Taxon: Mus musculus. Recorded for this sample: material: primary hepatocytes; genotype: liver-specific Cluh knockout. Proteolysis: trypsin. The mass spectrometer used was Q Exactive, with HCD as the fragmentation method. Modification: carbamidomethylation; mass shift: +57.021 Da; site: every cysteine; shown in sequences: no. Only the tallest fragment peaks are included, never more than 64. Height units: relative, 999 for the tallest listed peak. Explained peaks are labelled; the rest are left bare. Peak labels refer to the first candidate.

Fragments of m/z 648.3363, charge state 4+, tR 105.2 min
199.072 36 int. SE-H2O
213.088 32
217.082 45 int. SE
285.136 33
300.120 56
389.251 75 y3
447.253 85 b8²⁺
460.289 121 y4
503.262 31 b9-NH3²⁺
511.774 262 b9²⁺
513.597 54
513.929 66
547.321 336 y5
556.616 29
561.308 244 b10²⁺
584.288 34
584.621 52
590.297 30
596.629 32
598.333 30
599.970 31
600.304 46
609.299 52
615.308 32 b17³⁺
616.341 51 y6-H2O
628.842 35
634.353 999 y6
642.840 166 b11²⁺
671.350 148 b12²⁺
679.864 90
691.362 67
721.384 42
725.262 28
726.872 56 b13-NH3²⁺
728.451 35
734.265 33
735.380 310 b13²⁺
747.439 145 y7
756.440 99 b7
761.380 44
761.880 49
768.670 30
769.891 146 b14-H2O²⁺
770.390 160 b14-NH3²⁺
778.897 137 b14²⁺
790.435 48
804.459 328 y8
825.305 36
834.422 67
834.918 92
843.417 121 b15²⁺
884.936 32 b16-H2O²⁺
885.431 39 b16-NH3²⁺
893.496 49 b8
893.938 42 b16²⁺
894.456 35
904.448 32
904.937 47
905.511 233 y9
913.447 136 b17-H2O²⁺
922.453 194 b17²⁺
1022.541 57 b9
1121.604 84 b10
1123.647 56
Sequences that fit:
1) QRTGLSIHEVYGQSETGISSATLR: very likely
2) RQTGLSIHEVYGQSETGISSATLR: long shot
Mods: none
Elemental formula: C109H180N34O39
Share of listed intensity explained: 78%
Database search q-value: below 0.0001
Protein match: Acyl-coenzyme A synthetase ACSM1, mitochondrial (Acsm1, Q91VA0)
Residues: 353-376
Organism: Mus musculus
Order not fixed by the main ion series: Q1-I7, T22-R24